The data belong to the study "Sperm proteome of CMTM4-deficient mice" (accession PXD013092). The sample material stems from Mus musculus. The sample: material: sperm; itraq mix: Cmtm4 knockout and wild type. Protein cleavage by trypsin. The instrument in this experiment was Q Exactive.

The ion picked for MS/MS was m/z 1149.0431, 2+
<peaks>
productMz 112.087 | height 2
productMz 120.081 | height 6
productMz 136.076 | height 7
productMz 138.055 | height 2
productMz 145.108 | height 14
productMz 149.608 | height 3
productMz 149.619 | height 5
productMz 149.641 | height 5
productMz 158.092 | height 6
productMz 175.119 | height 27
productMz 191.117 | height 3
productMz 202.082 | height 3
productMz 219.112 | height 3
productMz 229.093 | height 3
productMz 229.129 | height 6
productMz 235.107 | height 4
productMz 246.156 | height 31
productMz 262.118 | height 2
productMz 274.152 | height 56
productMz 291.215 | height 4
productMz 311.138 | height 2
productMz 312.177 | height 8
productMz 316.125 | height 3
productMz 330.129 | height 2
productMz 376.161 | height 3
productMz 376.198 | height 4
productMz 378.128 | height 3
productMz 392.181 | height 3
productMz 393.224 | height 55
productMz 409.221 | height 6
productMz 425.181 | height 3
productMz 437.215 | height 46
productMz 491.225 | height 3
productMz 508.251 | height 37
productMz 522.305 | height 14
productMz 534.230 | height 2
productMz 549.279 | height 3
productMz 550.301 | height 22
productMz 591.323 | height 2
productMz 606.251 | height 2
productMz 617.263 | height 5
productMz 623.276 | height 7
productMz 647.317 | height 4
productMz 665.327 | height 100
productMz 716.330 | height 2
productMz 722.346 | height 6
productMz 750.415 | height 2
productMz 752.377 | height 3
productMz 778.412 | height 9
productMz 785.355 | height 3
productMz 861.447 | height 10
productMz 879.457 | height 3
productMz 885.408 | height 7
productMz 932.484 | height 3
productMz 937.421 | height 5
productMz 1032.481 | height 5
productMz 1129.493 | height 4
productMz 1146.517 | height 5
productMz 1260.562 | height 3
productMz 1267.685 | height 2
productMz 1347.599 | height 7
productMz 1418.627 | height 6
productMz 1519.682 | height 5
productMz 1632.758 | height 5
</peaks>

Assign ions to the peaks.
mz,ion
175.119,y1
246.156,y2
393.224,y3
508.251,y4
623.276,y5
722.346,y6
885.408,y7
1032.481,y8
1146.517,y9
1260.562,y10
1347.599,y11
1418.627,y12
1519.682,y13
1632.758,y14
274.152,b1
437.215,b2
550.301,b3
665.327,b4
778.412,b5
879.457,b6
158.092,y1-NH3
229.129,y2-NH3
376.198,y3-NH3
491.225,y4-NH3
606.251,y5-NH3
1129.493,y9-NH3
647.317,b4-H2O
861.447,b6-H2O
932.484,b7-H2O
409.221,a2
522.305,a3
750.415,a5
191.117,FA-CO internal
202.082,SN internal
219.112,FA internal
229.093,NN internal
262.118,NF internal
311.138,FY internal
316.125,SNN internal
330.129,VDD internal
376.161,NNF internal
378.128,DDF internal
392.181,YLD internal
425.181,NFY internal
112.087,Imm-R-NH3
120.081,Imm-F
136.076,Imm-Y
145.108,intact tag

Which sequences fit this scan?
1) [+144.1021]-EYLDLTASNNFYVDDFAR (high, 99%)